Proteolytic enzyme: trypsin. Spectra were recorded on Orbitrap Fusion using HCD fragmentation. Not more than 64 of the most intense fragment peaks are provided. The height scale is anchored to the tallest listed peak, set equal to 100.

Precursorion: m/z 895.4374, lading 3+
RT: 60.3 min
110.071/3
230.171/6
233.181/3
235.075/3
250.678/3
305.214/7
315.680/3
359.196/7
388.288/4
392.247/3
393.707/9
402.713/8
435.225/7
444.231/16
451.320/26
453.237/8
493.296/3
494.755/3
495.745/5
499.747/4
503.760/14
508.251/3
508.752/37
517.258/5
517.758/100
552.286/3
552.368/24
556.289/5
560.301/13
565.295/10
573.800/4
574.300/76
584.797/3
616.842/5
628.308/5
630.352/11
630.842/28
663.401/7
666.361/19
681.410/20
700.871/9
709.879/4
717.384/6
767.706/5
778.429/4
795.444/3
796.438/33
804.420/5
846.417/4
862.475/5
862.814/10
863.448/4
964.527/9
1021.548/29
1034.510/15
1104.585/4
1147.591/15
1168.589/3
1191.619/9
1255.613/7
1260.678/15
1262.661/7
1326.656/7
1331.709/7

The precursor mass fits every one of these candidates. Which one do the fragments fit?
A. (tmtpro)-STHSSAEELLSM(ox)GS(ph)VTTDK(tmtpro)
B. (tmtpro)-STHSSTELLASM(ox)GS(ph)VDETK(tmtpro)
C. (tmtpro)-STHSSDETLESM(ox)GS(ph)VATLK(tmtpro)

B fits best. Matched b and y ions stand at 11 for A, 22 for B and 9 for C.

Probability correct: 0.99
Marked peaks: 517.758 = b7++, 574.300 = b8++, 508.752 = b7-H2O++, 796.438 = y4, 1021.548 = y7-H3PO4, 630.842 = b9++, 451.320 = y1, 552.368 = y2, 681.410 = y3, 666.361 = b10++, 444.231 = b6-H2O++, 1147.591 = b8, 1034.510 = b7, 1260.678 = b9, 630.352 = b3, 565.295 = b8-H2O++, 700.871 = b11-H2O++, 964.527 = y6-H3PO4, 393.707 = b5-H2O++, 453.237 = b6++, 402.713 = b5++, 1255.613 = y9-H3PO4, 305.214 = whole tag, 359.196 = b4++, 1326.656 = y10-H3PO4, 1331.709 = b10, 663.401 = y3-H2O, 717.384 = b4, 628.308 = y9-H3PO4++, 804.420 = b5, 709.879 = b11++, 846.417 = b14-H3PO4++, 778.429 = y4-H2O, 235.075 = int SM(ox), 584.797 = y8-H3PO4++, 493.296 = b2, 315.680 = b3++, 1168.589 = y8-H3PO4, 110.071 = imm(H), 392.247 = b1